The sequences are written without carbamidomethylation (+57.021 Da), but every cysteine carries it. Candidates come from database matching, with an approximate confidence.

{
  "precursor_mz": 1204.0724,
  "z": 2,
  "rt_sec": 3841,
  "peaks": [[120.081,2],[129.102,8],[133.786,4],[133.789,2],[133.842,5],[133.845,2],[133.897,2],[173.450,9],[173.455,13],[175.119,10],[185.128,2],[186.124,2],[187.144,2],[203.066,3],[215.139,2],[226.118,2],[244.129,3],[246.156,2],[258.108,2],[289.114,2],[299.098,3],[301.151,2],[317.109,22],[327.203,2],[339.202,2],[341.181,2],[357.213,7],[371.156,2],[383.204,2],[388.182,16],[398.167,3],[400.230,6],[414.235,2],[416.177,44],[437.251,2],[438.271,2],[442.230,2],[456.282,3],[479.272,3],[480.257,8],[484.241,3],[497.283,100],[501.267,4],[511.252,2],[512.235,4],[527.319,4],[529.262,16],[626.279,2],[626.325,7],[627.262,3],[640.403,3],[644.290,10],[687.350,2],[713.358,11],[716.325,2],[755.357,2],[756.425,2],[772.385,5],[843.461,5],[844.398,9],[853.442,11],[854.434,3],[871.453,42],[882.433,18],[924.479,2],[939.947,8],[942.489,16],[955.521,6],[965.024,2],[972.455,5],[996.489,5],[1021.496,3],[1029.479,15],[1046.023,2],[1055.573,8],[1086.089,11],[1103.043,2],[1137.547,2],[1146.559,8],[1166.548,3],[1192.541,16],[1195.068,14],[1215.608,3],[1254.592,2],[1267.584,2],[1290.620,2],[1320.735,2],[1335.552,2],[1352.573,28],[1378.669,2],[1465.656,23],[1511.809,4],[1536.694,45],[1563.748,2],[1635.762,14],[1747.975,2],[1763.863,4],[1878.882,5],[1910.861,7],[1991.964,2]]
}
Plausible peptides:
1) DSNVLDKVALCYGQMSEPPGAR, high
Mods: only the fixed ones | Precursor mass error: -0.2 ppm | Backbone bonds with an ion: 20 of 21 | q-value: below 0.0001 | Source protein: ATP synthase subunit beta (atpD, A0AA86AK08) | Protein positions: 198-219 | Protein's organism: Sulfurospirillum multivorans | Precursor neutral mass: 2406.130 Da | Order not fixed by the main ion series: P19-G20
Peak assignments:
  497.283 y5
  1536.694 y14
  416.177 b4
  871.453 b8
  1352.573 y12
  1465.656 y13
  317.109 b3
  882.433 y16^2
  942.489 b9
  1192.541 y11
  529.262 b5
  388.182 a4
  1029.479 y10
  1635.762 y15
  1195.068 prec-H2O^2
  853.442 b8-H2O
  713.358 y7
  644.290 b6
  175.119 y1
  844.398 y8
  939.947 y17^2
  480.257 y5-NH3
  1055.573 b10
  1146.559 y21^2
  1910.861 b17
  357.213 int(LDK)
  626.325 y6
  400.230 y4
  972.455 y9
  996.489 y18^2
  1878.882 y17
  843.461 a8
  772.385 b7
  501.267 a5
  1763.863 y16
  512.235 b5-NH3
  456.282 int(VLDK)
  299.098 b3-H2O
  627.262 b6-NH3
  244.129 int(DK)
  398.167 b4-H2O
  1215.608 b11
  203.066 b2
  511.252 b5-H2O
  226.118 int(PGA)
  301.151 int(SNV)
  755.357 b7-NH3
  442.230 int(NVLD)
  289.114 a3
  414.235 int(SNVL)
  626.279 b6-H2O
  246.156 y2
  1046.023 y19^2
  327.203 int(NVL)
  1103.043 y20^2
  1991.964 y18
  383.204 y4-NH3
  185.128 int(AL)
  924.479 b9-H2O
  1137.547 y21-H2O^2
  1563.748 b14
  1378.669 b12
  1335.552 y12-NH3

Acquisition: The study covers Sulfurospirillum multivorans and Sulfurospirillum cavolei NBRC 109482. Recorded for this sample: material: cells; extract: crude extract, short SDS gel cleanup. Proteolysis: trypsin. Recorded with HCD fragmentation (instrument: Orbitrap Fusion).